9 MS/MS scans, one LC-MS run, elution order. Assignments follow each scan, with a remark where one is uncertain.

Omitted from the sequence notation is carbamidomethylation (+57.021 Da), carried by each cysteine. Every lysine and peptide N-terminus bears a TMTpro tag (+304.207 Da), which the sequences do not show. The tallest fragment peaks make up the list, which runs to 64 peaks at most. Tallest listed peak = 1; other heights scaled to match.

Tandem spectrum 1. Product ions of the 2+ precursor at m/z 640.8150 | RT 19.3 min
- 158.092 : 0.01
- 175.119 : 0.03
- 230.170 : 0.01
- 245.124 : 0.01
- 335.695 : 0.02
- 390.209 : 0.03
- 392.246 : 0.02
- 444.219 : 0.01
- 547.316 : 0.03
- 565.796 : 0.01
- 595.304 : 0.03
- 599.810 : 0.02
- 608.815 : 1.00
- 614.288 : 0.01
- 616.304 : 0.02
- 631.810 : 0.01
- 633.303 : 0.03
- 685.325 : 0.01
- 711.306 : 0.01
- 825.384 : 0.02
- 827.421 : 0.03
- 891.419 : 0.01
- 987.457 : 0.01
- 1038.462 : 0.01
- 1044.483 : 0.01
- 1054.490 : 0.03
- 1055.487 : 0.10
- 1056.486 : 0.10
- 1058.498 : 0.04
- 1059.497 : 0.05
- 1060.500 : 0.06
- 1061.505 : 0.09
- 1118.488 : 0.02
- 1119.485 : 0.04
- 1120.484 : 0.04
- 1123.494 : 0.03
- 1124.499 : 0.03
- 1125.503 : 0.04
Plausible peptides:
#1 SGM[Oxidation]S[Dehydrated]PEQSR - weak
Observed mass: 1279.615 Da
Peak annotations:
  158.092 y1-NH3
  175.119 y1
  245.124 y2-NH3
  390.209 y3
  392.246 b1
  608.815 parent-CH4SO²⁺
  616.304 y5
  631.810 parent-H2O²⁺
  685.325 y6
  825.384 y8-CH4SO
  827.421 b6-CH4SO
  891.419 b6

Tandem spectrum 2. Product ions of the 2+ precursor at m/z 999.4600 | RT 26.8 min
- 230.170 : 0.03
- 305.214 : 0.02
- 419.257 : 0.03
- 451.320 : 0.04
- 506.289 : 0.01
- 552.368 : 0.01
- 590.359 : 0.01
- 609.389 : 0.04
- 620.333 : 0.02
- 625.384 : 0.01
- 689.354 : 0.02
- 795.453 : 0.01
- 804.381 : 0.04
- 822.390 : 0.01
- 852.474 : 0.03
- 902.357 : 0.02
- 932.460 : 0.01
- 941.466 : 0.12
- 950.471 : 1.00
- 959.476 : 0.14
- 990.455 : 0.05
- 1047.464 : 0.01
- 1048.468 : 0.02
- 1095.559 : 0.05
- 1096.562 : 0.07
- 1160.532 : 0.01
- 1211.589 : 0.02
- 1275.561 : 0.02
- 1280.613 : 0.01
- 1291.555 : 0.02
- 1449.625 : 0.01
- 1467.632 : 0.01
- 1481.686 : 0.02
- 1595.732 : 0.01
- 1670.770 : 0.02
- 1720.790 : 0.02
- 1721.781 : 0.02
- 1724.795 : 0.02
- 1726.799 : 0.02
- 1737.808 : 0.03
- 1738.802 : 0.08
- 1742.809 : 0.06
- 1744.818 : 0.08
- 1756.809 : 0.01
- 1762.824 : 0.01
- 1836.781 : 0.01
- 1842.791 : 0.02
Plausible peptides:
#1 NSNS[Phospho]DGGEGGEGTK isolated at M+1 - very strong
PTMs: phosphorylation on S4; Taxon: Homo sapiens; Observed mass: 1996.905 Da (M+1 peak)
Peak annotations:
  305.214 intact tag
  419.257 b1
  451.320 y1
  506.289 b2
  552.368 y2
  609.389 y3
  620.333 b3
  689.354 b4-H3PO4
  795.453 y5
  804.381 b5-H3PO4
  852.474 y6
  902.357 b5
  990.455 parent-NH3²⁺
  1047.464 b8-H3PO4
  1048.468 b8-H3PO4+i
  1095.559 y9
  1096.562 y9+i

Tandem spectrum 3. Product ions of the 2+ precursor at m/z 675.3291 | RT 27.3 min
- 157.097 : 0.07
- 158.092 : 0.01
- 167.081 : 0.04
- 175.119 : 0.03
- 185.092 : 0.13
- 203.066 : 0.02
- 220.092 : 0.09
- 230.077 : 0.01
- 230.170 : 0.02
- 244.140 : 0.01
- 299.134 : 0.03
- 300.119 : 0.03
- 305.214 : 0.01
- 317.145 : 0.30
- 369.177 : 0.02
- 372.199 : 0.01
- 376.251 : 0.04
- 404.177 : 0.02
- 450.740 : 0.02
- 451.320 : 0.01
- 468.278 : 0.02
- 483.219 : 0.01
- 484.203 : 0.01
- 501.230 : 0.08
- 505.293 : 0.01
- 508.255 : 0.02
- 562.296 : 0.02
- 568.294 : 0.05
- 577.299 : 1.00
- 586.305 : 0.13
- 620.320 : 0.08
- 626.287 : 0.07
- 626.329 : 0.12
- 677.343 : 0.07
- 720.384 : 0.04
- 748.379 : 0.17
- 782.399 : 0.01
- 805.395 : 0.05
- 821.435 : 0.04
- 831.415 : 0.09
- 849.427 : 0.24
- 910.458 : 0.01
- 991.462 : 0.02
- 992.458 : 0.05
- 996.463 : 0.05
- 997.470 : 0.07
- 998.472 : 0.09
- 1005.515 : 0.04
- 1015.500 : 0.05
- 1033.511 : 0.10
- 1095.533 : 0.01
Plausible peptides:
#1 AEDGATPSPSN - very strong
PTMs: only the fixed ones; Taxon: Homo sapiens; Observed mass: 1348.644 Da
Peak annotations:
  203.066 y2-NH3
  220.092 y2
  299.134 y3-H2O
  300.119 y3-NH3
  305.214 intact tag
  317.145 y3
  369.177 internal PSPS
  376.251 b1
  404.177 y4
  483.219 y5-H2O
  484.203 y5-NH3
  501.230 y5
  505.293 b2
  620.320 b3
  677.343 b4
  720.384 a5
  748.379 b5
  821.435 a6
  831.415 b6-H2O
  849.427 b6
  1005.515 a8
  1015.500 b8-H2O
  1033.511 b8

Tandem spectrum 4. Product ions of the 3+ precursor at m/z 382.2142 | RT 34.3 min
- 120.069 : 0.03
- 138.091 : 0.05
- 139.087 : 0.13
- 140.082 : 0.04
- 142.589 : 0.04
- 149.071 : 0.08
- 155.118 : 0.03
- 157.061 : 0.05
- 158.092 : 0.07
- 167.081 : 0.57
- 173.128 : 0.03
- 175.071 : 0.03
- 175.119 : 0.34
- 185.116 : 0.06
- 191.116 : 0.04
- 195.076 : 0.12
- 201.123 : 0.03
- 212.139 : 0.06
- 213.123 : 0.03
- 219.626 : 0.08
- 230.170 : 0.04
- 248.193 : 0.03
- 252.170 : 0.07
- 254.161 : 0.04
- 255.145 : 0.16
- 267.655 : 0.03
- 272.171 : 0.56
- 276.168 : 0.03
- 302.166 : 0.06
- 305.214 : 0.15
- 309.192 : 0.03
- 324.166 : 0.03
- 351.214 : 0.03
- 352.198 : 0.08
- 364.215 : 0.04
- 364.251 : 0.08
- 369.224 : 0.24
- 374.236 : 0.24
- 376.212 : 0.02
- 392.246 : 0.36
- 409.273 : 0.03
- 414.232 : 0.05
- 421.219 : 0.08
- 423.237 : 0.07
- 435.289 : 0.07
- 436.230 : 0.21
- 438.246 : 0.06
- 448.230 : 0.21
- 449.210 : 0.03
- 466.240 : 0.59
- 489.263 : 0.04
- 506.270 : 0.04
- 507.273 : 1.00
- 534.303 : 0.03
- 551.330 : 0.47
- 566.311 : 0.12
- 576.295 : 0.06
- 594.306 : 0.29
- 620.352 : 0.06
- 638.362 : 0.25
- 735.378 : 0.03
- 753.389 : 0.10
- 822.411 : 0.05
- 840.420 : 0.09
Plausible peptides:
#1 SDSLS[Dehydrated]PPR - strong
PTMs: dehydration on S5; Taxon: Homo sapiens; Observed mass: 1143.621 Da
Peak annotations:
  139.087 internal S[Dehydrated]P-CO
  149.071 internal S[Dehydrated]P-H2O
  158.092 y1-NH3
  167.081 internal S[Dehydrated]P
  173.128 internal SL-CO
  175.119 y1
  185.116 y3²⁺
  201.123 internal SL
  219.626 y4²⁺
  254.161 y2-H2O
  255.145 y2-NH3
  267.655 y5-NH3²⁺
  272.171 y2
  276.168 y5²⁺
  305.214 intact tag
  351.214 y3-H2O
  352.198 y3-NH3
  364.251 a1
  369.224 y3
  376.212 parent-H2O³⁺
  392.246 b1
  421.219 y4-NH3
  438.246 y4
  489.263 b2-H2O
  507.273 b2
  534.303 y5-NH3
  551.330 y5
  566.311 a3
  576.295 b3-H2O
  594.306 b3
  620.352 y6-H2O
  638.362 y6
  735.378 y7-H2O
  753.389 y7

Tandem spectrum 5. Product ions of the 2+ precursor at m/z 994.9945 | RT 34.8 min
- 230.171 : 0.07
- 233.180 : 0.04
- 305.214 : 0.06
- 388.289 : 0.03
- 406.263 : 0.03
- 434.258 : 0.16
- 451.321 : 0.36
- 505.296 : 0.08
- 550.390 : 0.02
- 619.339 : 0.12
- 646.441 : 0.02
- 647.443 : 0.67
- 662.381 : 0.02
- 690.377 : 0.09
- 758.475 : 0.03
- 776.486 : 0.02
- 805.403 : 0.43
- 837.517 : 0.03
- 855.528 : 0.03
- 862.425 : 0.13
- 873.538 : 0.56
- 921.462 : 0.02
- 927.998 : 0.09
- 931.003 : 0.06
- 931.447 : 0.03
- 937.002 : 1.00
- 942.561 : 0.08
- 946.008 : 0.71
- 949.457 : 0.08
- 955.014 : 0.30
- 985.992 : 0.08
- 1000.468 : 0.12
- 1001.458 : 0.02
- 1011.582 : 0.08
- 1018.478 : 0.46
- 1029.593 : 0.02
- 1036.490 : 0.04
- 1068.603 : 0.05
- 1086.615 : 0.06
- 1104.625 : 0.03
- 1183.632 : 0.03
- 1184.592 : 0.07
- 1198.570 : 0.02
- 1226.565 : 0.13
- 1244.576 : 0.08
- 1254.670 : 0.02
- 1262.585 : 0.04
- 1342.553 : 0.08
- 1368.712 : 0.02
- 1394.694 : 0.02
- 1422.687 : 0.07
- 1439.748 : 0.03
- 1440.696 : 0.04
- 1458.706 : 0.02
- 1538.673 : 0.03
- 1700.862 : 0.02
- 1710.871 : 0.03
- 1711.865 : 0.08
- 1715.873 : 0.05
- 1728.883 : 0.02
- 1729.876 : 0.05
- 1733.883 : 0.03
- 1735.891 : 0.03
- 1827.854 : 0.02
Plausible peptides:
#1 EANAN[Deamidated]GS[Phospho]SPEPVK - strong
PTMs: deamidation on N5 and phosphorylation on S7; Taxon: Homo sapiens; Observed mass: 1987.974 Da
Peak annotations:
  305.214 intact tag
  406.263 a1
  434.258 b1
  451.321 y1
  505.296 b2
  550.390 y2
  619.339 b3
  647.443 y3
  662.381 a4
  690.377 b4
  758.475 y4-H2O
  776.486 y4
  805.403 b5
  855.528 y5-H2O
  862.425 b6
  873.538 y5
  931.447 b7-H3PO4
  942.561 y6-H2O
  946.008 parent-H3PO4²⁺
  985.992 parent-H2O²⁺
  1018.478 b8-H3PO4
  1029.593 y7-H3PO4
  1086.615 y8-H3PO4
  1184.592 y8
  1244.576 b10-H3PO4
  1342.553 b10
  1440.696 b12-H3PO4
  1538.673 b12

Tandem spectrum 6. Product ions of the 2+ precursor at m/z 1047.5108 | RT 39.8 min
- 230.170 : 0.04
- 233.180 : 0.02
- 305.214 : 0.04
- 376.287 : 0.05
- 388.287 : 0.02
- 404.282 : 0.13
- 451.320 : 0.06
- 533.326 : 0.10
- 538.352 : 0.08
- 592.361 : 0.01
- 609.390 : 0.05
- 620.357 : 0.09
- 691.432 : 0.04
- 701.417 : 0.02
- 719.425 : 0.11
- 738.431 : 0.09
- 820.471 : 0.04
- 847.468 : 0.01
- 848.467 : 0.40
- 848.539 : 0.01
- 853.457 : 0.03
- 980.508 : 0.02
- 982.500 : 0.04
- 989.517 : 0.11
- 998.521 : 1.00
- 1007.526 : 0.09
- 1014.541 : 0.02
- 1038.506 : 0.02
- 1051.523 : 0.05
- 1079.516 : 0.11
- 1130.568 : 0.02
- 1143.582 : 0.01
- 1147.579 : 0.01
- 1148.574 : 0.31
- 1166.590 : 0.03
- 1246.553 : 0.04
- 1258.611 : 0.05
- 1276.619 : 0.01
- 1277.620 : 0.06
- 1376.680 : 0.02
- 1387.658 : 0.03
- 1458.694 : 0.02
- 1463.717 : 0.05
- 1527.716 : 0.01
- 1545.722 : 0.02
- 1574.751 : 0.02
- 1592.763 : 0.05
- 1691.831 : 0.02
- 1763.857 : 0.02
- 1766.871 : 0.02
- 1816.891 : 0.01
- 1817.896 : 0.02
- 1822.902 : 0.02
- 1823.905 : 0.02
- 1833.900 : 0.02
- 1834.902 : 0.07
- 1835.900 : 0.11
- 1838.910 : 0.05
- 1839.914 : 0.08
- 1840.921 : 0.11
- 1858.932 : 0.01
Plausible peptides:
#1 VESVEPS[Phospho]EN[Deamidated]EASK - strong
PTMs: phosphorylation on S7 and deamidation on N9; Taxon: Homo sapiens; Observed mass: 2093.007 Da
Peak annotations:
  305.214 intact tag
  376.287 a1
  404.282 b1
  451.320 y1
  533.326 b2
  538.352 y2
  592.361 a3
  609.390 y3
  620.357 b3
  691.432 a4
  701.417 b4-H2O
  719.425 b4
  738.431 y4
  820.471 a5
  848.467 b5
  853.457 y5
  982.500 y6
  998.521 parent-H3PO4²⁺
  1014.541 b7-H3PO4
  1038.506 parent-H2O²⁺
  1051.523 y7-H3PO4
  1143.582 b8-H3PO4
  1148.574 y8-H3PO4
  1246.553 y8
  1258.611 b9-H3PO4
  1277.620 y9-H3PO4
  1376.680 y10-H3PO4
  1387.658 b10-H3PO4
  1458.694 b11-H3PO4
  1463.717 y11-H3PO4
  1545.722 b12-H3PO4
  1592.763 y12-H3PO4

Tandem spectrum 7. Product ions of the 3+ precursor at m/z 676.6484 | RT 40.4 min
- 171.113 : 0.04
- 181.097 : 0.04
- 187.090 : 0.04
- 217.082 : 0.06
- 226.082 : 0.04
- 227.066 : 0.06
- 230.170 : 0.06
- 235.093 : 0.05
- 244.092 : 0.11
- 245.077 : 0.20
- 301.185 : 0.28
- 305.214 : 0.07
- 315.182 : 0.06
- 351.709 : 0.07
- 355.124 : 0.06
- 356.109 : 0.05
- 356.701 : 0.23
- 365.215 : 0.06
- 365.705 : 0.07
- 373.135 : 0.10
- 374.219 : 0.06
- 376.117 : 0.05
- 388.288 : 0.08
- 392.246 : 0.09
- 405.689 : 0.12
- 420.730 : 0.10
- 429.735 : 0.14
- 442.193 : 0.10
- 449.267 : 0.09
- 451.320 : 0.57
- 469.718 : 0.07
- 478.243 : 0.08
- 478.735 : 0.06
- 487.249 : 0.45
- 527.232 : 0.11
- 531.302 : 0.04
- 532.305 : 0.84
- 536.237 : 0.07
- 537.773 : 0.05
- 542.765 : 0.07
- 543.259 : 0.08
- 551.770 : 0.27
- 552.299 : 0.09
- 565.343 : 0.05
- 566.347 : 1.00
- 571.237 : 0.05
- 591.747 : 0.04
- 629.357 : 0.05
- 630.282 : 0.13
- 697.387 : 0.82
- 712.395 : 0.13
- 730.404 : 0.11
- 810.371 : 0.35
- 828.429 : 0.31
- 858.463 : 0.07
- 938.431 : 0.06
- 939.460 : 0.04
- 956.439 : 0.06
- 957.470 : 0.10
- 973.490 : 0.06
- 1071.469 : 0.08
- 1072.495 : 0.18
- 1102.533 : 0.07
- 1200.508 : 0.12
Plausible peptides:
#1 SGT[Phospho]PTQDEMMDK - very strong
PTMs: phosphorylation on T3; Taxon: Homo sapiens; Observed mass: 2026.923 Da
Peak annotations:
  217.082 internal DE-CO
  227.066 internal DE-H2O
  244.092 internal QD
  245.077 internal DE
  305.214 intact tag
  355.124 internal QDE-H2O
  373.135 internal QDE
  376.117 internal DEM
  392.246 b1
  442.193 internal PTQD
  449.267 b2
  451.320 y1
  527.232 y10³⁺
  532.305 b3-H3PO4
  566.347 y2
  571.237 internal PTQDE
  629.357 b4-H3PO4
  630.282 b3
  697.387 y3
  730.404 b5-H3PO4
  810.371 b5-H2O
  828.429 y4
  858.463 b6-H3PO4
  938.431 b6-H2O
  939.460 y5-H2O
  956.439 b6
  957.470 y5
  973.490 b7-H3PO4
  1071.469 b7
  1072.495 y6
  1102.533 b8-H3PO4
  1200.508 b8

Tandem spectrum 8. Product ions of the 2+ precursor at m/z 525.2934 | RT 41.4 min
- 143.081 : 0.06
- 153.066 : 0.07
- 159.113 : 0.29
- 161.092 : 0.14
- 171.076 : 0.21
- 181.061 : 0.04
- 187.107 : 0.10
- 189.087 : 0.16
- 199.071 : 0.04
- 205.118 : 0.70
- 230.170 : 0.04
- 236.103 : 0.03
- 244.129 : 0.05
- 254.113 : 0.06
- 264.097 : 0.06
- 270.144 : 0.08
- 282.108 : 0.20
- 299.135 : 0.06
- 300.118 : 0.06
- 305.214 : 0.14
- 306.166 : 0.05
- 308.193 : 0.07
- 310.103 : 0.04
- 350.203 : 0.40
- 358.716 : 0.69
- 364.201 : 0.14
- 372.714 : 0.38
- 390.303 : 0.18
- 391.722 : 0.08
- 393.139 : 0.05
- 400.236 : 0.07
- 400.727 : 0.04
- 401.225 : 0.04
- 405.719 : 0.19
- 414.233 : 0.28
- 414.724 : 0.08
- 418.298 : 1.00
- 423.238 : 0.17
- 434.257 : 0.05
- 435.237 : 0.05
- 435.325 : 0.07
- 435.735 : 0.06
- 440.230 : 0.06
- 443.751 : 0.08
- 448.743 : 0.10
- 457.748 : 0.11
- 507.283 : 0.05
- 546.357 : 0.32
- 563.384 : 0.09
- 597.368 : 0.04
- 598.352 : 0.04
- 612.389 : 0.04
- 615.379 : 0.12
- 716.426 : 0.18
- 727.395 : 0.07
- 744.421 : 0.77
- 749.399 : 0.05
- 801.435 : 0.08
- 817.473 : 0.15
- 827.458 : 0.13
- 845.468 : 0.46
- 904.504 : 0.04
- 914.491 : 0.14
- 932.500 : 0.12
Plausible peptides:
#1 LQS[Dehydrated]ETSV - strong
PTMs: dehydration on S3; Observed mass: 1048.572 Da
Peak annotations:
  161.092 internal TS-CO
  171.076 internal S[Dehydrated]E-CO
  181.061 internal S[Dehydrated]E-H2O
  187.107 y2-H2O
  189.087 internal TS
  199.071 internal S[Dehydrated]E
  205.118 y2
  282.108 internal S[Dehydrated]ET-H2O
  300.118 internal S[Dehydrated]ET
  305.214 intact tag
  306.166 y3
  390.303 a1
  418.298 b1
  546.357 b2
  597.368 b3-H2O
  598.352 b3-NH3
  615.379 b3
  716.426 a4
  727.395 b4-NH3
  744.421 b4
  817.473 a5
  827.458 b5-H2O
  845.468 b5
  904.504 a6
  914.491 b6-H2O
  932.500 b6

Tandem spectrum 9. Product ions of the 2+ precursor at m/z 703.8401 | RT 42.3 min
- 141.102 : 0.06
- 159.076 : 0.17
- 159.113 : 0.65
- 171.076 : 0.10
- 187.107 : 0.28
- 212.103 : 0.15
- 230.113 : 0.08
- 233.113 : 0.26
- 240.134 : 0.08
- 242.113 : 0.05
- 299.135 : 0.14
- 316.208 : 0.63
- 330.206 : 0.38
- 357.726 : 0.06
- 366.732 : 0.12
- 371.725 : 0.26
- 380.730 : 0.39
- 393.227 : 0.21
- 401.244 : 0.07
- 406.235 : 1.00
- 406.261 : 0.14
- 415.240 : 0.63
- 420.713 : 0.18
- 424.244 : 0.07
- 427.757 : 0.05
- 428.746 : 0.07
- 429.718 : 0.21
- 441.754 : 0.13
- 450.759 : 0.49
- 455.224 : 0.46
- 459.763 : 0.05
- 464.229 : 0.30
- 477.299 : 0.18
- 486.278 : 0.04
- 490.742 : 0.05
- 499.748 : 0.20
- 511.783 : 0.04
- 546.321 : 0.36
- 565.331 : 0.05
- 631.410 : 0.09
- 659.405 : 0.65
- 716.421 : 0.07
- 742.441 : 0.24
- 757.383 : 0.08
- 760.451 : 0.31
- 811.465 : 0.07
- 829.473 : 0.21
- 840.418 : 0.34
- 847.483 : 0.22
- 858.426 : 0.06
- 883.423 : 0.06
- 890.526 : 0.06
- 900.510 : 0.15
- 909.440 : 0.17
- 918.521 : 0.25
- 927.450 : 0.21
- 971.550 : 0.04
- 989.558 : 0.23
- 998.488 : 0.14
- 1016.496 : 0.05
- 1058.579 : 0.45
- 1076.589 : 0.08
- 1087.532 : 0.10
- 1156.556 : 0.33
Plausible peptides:
#1 TAS[Phospho]LTSAASVD - very strong
PTMs: phosphorylation on S3; Taxon: Homo sapiens; Observed mass: 1405.666 Da
Peak annotations:
  212.103 internal SAA-H2O
  230.113 internal SAA
  233.113 y2
  406.261 b1
  477.299 b2
  546.321 b3-H3PO4
  659.405 b4-H3PO4
  757.383 b4
  760.451 b5-H3PO4
  840.418 b5-H2O
  847.483 b6-H3PO4
  858.426 b5
  918.521 b7-H3PO4
  927.450 b6-H2O
  989.558 b8-H3PO4
  998.488 b7-H2O
  1016.496 b7
  1076.589 b9-H3PO4
  1087.532 b8
  1156.556 b9-H2O

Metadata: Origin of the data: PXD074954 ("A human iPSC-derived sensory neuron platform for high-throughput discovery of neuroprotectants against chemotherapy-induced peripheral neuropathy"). Derived from Homo sapiens. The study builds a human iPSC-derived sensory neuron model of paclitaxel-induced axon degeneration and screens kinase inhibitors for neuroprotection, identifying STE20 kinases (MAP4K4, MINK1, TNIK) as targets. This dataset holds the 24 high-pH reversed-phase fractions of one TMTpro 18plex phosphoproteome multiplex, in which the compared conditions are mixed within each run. The sample: run type: fraction series; extract: Fe-NTA phosphopeptide enrichment; fraction: 19. Enzyme: trypsin. Fragmentation by HCD; spectra measured on Orbitrap Ascend.